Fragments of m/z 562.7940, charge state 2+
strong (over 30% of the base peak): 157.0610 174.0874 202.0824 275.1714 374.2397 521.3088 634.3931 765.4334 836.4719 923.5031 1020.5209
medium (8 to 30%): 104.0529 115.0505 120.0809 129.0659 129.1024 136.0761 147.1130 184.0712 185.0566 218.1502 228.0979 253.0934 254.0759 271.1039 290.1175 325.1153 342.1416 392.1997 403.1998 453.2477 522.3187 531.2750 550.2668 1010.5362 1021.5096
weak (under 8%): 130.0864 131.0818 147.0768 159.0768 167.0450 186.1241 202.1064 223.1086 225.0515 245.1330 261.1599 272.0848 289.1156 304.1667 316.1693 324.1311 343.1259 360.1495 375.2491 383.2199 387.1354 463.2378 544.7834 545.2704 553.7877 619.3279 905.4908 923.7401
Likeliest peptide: NSSAMLFVGAK
Match probability: 99%
Calculated monoisotopic mass: 1123.5696 Da
Precursor error: +3.4 ppm
Bond coverage: 10 of 10
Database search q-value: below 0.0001
Protein match: Ferredoxin (Celly_1408, F0RHX1)
Position in protein: 172-182
Protein's organism: Cellulophaga lytica
Observed mass: 1123.573 Da
Residues the ladder does not order: none
Annotated peaks: y1 147.1130, y2 218.1502, y3 275.1714, y4 374.2397, y5 521.3088, y5^2 261.1599, y6 634.3931, y7 765.4334, y7^2 383.2199, y8 836.4719, y9 923.5031, y10 1010.5362, b2 202.0824, b3 289.1156, b4 360.1495, y1-H2O 129.1024, y1-NH3 130.0864, y9-H2O 905.4908, y9-H2O^2 453.2477, b2-H2O 184.0712, b2-NH3 185.0566, b3-H2O 271.1039, b3-NH3 272.0848, b4-H2O 342.1416, b4-NH3 343.1259, a2 174.0874, precursor-H2O^2 553.7877, int GA 129.0659, int SA-CO 131.0818, int SA 159.0768, int ML 245.1330, int SAM 290.1175, int FVG 304.1667, int AML 316.1693, int MLF 392.1997, int SAML 403.1998, int AMLF 463.2378, M immonium 104.0529, F immonium 120.0809

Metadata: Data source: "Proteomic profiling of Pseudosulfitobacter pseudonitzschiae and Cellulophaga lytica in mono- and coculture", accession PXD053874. The study's record names Cellulophaga lytica and Pseudosulfitobacter pseudonitzschiae. Recorded for this sample: material: cells from agar colonies; medium: RMAR agar (1.2% agar). Peptides were produced with trypsin as the protease. How were the spectra acquired? On Orbitrap Exploris 480, using HCD.